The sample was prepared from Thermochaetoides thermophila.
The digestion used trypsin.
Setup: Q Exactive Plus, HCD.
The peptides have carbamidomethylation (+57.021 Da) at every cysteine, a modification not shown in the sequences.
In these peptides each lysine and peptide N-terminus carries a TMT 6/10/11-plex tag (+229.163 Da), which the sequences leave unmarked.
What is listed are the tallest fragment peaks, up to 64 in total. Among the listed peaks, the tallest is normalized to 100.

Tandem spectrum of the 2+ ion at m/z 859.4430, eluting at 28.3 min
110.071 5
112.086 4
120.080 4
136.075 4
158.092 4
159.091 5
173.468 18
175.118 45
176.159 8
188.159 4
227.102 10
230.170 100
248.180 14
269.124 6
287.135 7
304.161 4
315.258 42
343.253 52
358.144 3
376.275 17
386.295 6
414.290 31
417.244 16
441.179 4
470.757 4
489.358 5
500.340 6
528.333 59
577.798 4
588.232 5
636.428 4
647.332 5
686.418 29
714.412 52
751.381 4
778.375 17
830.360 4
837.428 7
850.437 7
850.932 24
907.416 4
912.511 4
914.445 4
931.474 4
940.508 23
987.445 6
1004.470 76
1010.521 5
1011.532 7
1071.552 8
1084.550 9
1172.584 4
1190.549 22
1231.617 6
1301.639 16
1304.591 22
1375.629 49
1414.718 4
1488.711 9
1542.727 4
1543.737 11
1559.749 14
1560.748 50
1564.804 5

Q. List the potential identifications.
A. IANWPEMTEIER
Confidence in the match: 0.99

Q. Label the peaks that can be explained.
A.
112.086  imm. R-NH3
158.092  y1-NH3
159.091  imm. W
175.118  y1
227.102  int PE
230.170  cleaved tag
287.135  y2-NH3
304.161  y2
315.258  a1
343.253  b1
358.144  int PEM
386.295  a2
414.290  b2
417.244  y3
500.340  a3
528.333  b3
588.232  int PEMTE
647.332  y5
686.418  a4
714.412  b4
778.375  y6
850.437  parent-H2O^2
850.932  parent-NH3^2
907.416  y7
912.511  a6
940.508  b6
987.445  y8-NH3
1004.470  y8
1071.552  b7
1172.584  b8
1190.549  y9
1301.639  b9
1304.591  y10
1375.629  y11
1414.718  b10

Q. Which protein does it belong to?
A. Uncharacterized protein (CTHT_0007020, G0RYK5, Chaetomium thermophilum), residues 177 to 188.